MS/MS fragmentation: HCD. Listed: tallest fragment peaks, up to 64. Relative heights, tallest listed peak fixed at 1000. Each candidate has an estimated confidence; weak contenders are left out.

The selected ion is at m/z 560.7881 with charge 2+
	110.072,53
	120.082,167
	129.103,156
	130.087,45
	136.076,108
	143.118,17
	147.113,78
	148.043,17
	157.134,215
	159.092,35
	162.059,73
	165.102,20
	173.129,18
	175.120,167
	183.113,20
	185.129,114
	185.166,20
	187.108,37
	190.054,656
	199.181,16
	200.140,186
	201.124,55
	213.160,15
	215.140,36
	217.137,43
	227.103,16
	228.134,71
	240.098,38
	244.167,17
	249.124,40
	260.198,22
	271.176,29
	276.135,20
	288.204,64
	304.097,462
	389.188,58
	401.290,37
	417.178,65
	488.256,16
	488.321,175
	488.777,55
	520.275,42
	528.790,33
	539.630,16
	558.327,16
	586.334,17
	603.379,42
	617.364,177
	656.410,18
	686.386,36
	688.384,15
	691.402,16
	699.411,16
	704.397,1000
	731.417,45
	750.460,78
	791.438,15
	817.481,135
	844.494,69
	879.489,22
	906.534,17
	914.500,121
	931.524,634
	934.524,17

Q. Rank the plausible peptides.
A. (ac)-M(ox)NLSESLLR - 99%

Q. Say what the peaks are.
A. 704.397 [y6], 190.054 [b1], 931.524 [y8], 304.097 [b2], 200.140 [int. NL-28], 617.364 [y5], 488.321 [y4], 175.120 [y1], 817.481 [y7], 914.500 [y8-17], 162.059 [a1], 228.134 [int. NL], 417.178 [b3], 288.204 [y2], 389.188 [a3], 201.124 [int. LS], 240.098 [b2-64], 401.290 [y3], 686.386 [y6-18], 528.790 [p-64^2+], 271.176 [y2-17], 183.113 [int. LS-18], 173.129 [int. LS-28]

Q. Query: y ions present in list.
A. y1, y2, y3, y4, y5, y6, y7 and y8.

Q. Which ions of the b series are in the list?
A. b1, b2 and b3.

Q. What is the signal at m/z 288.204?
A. The signal at m/z 288.204 is annotated y2: the last 2 residues (LR), charge 1+.

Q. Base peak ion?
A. The peak at m/z 704.397 comes from y6, that is, the last 6 residues (SESLLR), charge 1+.